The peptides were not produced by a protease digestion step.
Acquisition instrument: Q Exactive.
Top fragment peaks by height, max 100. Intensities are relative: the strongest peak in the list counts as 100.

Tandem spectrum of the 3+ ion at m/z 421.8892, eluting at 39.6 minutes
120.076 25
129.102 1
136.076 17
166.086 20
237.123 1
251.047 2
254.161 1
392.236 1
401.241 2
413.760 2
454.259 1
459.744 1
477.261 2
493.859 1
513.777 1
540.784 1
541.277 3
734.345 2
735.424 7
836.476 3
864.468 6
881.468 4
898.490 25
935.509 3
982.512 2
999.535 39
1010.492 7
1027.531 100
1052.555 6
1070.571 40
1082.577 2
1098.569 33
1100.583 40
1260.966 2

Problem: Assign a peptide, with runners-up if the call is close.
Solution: YPRIPRDEAF
Est. probability: 99%

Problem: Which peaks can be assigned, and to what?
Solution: 166.086 -> y_1 | 237.123 -> y_2 | 734.345 -> y_6 | 1100.583 -> y_9 | 392.236 -> b_6 2+ | 898.490 -> b_7 | 1027.531 -> b_8 | 1098.569 -> b_9 | 1082.577 -> y_9-H2O | 881.468 -> b_7-NH3 | 540.784 -> b_9-H2O 2+ | 541.277 -> b_9-NH3 2+ | 999.535 -> a_8 | 1070.571 -> a_9 | 254.161 -> internal-PR | 735.424 -> internal-PRIPRD | 136.076 -> immonium Y

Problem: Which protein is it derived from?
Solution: Signal transducer and activator of transcription 2 (STAT2, P52630), residues 665 to 674.

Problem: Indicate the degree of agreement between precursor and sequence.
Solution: The theoretical m/z is 421.8875, which gives an error of +4.0 ppm.

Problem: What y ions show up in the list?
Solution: y1, y2, y6 and y9.